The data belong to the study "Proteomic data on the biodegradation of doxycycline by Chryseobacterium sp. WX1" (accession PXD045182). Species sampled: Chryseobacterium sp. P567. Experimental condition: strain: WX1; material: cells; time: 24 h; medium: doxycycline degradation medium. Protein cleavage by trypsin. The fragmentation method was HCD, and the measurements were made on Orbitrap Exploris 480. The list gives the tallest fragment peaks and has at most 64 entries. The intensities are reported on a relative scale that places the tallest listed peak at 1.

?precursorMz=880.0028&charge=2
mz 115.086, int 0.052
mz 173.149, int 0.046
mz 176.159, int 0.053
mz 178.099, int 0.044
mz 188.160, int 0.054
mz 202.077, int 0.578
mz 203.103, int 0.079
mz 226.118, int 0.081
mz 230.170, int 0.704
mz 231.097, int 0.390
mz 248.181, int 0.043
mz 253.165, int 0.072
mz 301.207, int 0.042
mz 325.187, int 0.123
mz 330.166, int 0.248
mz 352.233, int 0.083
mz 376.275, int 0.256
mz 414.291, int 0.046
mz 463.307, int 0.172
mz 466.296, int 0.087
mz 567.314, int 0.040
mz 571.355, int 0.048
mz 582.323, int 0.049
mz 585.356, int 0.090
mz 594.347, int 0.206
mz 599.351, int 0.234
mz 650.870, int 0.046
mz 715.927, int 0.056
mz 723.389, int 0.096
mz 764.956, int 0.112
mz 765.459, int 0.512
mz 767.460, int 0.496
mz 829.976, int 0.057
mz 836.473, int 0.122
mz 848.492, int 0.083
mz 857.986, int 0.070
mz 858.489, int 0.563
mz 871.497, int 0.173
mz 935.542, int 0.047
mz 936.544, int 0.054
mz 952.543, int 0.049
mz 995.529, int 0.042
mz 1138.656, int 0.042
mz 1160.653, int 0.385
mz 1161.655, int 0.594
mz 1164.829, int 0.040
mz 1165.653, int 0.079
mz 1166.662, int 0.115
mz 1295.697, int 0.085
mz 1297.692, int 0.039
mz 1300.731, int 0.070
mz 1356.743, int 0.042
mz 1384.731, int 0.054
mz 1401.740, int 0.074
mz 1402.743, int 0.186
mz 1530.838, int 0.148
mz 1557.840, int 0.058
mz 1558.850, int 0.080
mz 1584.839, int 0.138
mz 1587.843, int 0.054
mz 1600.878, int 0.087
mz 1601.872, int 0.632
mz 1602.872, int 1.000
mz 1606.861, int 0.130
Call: TEVLRPQVLEMSK(+229.16)
Confidence: high
Modifications: a TMT 6/10/11-plex tag on K13
Formula: C74[13C]4H136N19[15N]O23S
Theoretical neutral mass: 1757.9912 Da
Explained intensity: 32%
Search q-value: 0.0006
From protein: asparagine synthase (glutamine-hydrolyzing) (EU348_15350, A0A411DQ89)
Protein positions: 14-26
Order not fixed by the main ion series: T1-E2, L4-R5, P6-Q7
Assignments:
a2+: 203.103
cleaved tag: 230.170
b2+: 231.097
PQV internal: 325.187
b3+: 330.166
y1+: 376.275
y2+: 463.307
PQVLE internal: 567.314
a5+: 571.355
b5-NH3+: 582.323
y3+: 594.347
b5+: 599.351
y4+: 723.389
y11++: 764.956
y5+: 836.473
y6+: 935.542
y6+ 13C: 936.544
y8+: 1160.653
b10+: 1165.653